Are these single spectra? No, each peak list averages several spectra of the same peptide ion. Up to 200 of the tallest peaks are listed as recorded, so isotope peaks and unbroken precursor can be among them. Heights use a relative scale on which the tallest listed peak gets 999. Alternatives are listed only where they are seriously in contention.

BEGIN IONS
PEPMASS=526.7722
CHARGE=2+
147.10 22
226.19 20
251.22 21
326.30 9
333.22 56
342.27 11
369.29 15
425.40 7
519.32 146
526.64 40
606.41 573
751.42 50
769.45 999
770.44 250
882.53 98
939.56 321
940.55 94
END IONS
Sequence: LGIYSDAGTR
Assignment confidence: confident
Modified residues: none
Molecular formula: C45H73N13O16
Cleavages seen: 6 of 9
Residues whose order the peaks leave open: D6-A7, G8-R10
Ions assigned:
769.45	y7
606.41	y6
939.56	y9
770.44	y7 isotope
519.32	y5
882.53	y8
940.55	y9 isotope
333.22	y3
751.42	y7-H2O
251.22	y5-H2O++

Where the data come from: Sample: Zea mays. The technique used to fragment the peptides was HCD. Fragments were measured at unit resolution, so match them within 0.5 m/z.